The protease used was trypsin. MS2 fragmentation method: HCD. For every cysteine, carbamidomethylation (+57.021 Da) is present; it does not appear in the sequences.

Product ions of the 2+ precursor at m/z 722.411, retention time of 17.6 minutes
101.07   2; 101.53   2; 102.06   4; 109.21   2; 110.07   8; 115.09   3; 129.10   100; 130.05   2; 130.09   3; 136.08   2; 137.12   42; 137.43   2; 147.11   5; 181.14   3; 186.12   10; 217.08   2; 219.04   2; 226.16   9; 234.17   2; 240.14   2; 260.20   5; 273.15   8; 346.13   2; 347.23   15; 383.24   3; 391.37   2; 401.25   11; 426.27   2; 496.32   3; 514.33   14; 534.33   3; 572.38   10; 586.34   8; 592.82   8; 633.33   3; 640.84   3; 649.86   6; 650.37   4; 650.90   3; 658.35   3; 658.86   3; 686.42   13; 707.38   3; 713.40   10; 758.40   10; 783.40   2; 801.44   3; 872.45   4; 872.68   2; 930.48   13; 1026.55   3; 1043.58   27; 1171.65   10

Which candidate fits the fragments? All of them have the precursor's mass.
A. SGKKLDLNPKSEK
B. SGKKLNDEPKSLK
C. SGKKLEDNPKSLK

Best fit: C

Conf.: 99%
Ions assigned: y1 at 147.11; y2 at 260.20; y3 at 347.23; y5 at 572.38; y6 at 686.42; y7 at 801.44; y8 at 930.48; y9 at 1043.58; y10 at 1171.65; y10++ at 586.34; y11++ at 650.37; b3 at 273.15; b4 at 401.25; b5 at 514.33; b7 at 758.40; b8 at 872.45; b11++ at 592.82; y1-H2O at 129.10; y1-NH3 at 130.09; y9-NH3 at 1026.55; b4-H2O at 383.24; b5-H2O at 496.32; b12-NH3++ at 640.84; p-H2O++ at 713.40; int GK at 186.12; int PK at 226.16; int PKSL at 426.27; Imm-E at 102.06